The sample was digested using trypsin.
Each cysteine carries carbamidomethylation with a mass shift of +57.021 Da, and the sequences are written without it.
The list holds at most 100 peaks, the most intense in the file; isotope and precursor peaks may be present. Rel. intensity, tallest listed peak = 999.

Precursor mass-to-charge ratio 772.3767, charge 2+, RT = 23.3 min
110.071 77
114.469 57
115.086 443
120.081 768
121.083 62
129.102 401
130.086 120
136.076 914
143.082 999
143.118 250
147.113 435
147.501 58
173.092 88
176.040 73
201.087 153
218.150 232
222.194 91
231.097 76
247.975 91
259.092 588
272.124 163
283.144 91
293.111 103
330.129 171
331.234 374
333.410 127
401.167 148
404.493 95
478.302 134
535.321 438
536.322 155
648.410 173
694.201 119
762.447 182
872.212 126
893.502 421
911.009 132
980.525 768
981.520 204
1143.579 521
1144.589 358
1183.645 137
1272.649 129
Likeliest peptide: AAEEYSMNLGFLAK
Probability correct: 98%
Molecular formula: C69H106N16O22S | Monoisotopic mass: 1542.7388 Da | Share of listed intensity explained: 85% | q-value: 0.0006 | From protein: Urease subunit beta (ureB, P69996) | Residues the ladder does not order: none
Fragment assignments:
a2 115.086
imm(F) 120.081
imm(F) 13C 121.083
y1-18 129.102
y1-17 130.086
imm(Y) 136.076
b2 143.082
y1 147.113
internal-AE-28 173.092
internal-AE 201.087
y2 218.150
internal-EE-28 231.097
internal-EE 259.092
b3 272.124
internal-EY 293.111
internal-AEE 330.129
y3 331.234
b4 401.167
y4 478.302
y5 535.321
y5 13C 536.322
y6 648.410
y7 762.447
y8 893.502
y9 980.525
y9 13C 981.520
y10 1143.579
y10 13C 1144.589